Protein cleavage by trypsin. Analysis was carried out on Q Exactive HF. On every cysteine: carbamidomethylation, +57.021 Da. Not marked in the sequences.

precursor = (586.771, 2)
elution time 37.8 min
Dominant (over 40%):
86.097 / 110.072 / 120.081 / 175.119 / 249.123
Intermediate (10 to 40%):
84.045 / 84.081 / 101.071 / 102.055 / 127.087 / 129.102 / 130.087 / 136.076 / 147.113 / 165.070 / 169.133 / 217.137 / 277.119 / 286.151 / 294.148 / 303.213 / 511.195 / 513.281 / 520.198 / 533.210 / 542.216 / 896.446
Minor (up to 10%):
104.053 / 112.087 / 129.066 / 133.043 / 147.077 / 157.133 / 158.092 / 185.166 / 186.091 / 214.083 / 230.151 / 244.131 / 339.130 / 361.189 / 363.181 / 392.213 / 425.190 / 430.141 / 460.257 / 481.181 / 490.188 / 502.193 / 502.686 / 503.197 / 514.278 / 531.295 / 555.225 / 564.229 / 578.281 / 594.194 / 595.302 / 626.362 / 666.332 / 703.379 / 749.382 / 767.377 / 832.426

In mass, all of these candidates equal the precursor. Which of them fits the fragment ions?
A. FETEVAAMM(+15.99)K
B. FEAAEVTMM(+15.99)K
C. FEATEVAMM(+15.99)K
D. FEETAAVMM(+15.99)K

FEETAAVMM(+15.99)K (D).

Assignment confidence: 0.95
Peak assignments: 84.045 -> imm. E-H2O, 84.081 -> imm. K-NH3, 102.055 -> imm. E, 104.053 -> imm. M, 120.081 -> imm. F, 129.102 -> y1-H2O, 130.087 -> y1-NH3, 147.113 -> y1, 230.151 -> y2-CH4SO, 244.131 -> internal TAA, 249.123 -> a2, 277.119 -> b2, 294.148 -> y2, 361.189 -> y3-CH4SO, 425.190 -> y3, 460.257 -> y4-CH4SO, 531.295 -> y5-CH4SO, 595.302 -> y5, 666.332 -> y6, 703.379 -> y7-CH4SO, 767.377 -> y7, 832.426 -> y8-CH4SO